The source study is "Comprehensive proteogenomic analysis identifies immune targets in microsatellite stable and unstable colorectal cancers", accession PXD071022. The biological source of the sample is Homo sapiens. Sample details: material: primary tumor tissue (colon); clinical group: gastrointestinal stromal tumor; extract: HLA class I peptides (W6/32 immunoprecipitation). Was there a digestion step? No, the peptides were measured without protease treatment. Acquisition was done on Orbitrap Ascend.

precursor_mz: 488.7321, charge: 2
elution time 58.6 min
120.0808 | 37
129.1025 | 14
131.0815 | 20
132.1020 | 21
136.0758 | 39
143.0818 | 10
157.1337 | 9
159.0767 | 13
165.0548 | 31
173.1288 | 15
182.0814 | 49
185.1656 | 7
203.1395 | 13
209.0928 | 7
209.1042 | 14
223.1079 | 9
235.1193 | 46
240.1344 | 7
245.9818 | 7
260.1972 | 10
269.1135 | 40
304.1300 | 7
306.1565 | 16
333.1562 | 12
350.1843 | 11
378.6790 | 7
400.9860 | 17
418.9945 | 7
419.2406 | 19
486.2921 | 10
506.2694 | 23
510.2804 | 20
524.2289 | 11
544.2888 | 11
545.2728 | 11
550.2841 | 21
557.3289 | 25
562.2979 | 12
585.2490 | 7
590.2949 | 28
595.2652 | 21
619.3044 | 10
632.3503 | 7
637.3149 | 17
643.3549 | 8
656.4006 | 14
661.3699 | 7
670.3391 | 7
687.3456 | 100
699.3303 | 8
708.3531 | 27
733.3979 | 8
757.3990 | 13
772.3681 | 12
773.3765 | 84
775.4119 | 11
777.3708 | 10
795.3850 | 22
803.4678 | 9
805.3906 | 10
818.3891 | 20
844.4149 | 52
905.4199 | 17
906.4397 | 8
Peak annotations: a2 at 131.0815, Imm-Y at 136.0758, b2 at 159.0767, y1 at 182.0814, y2 at 269.1135, internal-PHA at 306.1565, internal-PHAL at 419.2406, internal-PHALS at 506.2694, b5 at 524.2289, y5 at 590.2949, b6 at 595.2652, y6 at 687.3456, b7 at 708.3531, b8-H2O at 777.3708, b8 at 795.3850, y7 at 818.3891, y8 at 905.4199
Candidate: ASMPHALSY, probability 0.99
Calculated mass: 975.4484 Da
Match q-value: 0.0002
Protein: Integrin alpha-10 (ITGA10, O75578)
Location: 602-610
Precursor neutral mass: 975.450 Da
Residues whose order the peaks leave open: none